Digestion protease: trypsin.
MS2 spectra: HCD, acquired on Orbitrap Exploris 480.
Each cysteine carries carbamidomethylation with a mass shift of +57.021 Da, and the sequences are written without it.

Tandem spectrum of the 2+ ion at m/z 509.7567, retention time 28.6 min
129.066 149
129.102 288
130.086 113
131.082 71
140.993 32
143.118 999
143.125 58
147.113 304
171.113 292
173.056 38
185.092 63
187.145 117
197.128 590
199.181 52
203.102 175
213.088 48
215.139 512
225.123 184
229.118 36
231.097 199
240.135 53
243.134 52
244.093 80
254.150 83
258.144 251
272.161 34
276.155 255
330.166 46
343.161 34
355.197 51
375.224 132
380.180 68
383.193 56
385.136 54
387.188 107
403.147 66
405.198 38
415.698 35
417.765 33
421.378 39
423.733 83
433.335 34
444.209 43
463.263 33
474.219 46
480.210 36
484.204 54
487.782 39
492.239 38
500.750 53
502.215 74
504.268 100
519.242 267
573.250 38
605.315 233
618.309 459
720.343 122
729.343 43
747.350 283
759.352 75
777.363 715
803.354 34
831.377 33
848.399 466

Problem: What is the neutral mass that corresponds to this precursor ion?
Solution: It comes to 1017.499 Da, via (m/z − 1.00728) × 2.

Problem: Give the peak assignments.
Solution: 147.113 -> y1; 276.155 -> y2; 405.198 -> y3; 519.242 -> y4; 618.309 -> y5; 747.350 -> y6; 848.399 -> y7; 171.113 -> b2; 272.161 -> b3; 129.102 -> y1-H2O; 130.086 -> y1-NH3; 258.144 -> y2-H2O; 387.188 -> y3-H2O; 502.215 -> y4-NH3; 729.343 -> y6-H2O; 831.377 -> y7-NH3; 415.698 -> y7-H2O++; 254.150 -> b3-H2O; 383.193 -> b4-H2O; 143.118 -> a2; 500.750 -> p-H2O++; 187.145 -> LT-CO internal; 197.128 -> LT-H2O internal; 203.102 -> TE-CO internal; 213.088 -> TE-H2O internal; 215.139 -> LT internal; 229.118 -> EV internal; 231.097 -> TE internal; 244.093 -> NE internal; 330.166 -> TEV internal; 343.161 -> EVN internal; 444.209 -> TEVN internal

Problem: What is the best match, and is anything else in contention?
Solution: GLTEVNEEK [very high]

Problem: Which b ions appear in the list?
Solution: b2 and b3.

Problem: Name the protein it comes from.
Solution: Protein tramtrack, beta isoform isoform X1 (LOC113492769, A0A7E5VD67), residues 113 to 121.

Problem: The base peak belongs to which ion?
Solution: The peak at m/z 143.118 is the ion a2, which here means the first 2 residues (GL), charge 1+, minus CO.

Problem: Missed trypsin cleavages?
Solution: No, none.